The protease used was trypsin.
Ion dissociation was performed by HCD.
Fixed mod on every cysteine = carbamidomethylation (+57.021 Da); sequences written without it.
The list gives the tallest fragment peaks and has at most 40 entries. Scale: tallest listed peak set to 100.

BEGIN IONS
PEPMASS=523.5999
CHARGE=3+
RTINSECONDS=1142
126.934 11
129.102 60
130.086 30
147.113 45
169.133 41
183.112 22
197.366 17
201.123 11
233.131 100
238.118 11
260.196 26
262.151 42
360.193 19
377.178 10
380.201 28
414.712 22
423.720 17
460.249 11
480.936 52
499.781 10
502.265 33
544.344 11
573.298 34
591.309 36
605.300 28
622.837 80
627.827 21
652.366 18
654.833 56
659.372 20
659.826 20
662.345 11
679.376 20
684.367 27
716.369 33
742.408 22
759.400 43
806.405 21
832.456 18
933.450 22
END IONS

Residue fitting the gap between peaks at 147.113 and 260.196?
Subtraction gives 113.083, which matches the residue mass of leucine or isoleucine (L/I) (113.084).

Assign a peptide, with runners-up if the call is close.
M(ox)IVMGSKM(ox)DGNLLK, good

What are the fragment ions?
129.102 (y_1-H2O), 130.086 (y_1-NH3), 147.113 (y_1), 233.131 (a_2), 260.196 (y_2), 360.193 (b_3), 502.265 (y_9-H2O++), 544.344 (y_5), 573.298 (y_11-CH4SO++), 605.300 (y_11++), 622.837 (y_12-CH4SO++), 654.833 (y_12++), 659.372 (y_6), 742.408 (y_7-CH4SO), 806.405 (y_7)

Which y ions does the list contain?
y1, y2, y5, y6, y7, y11 and y12.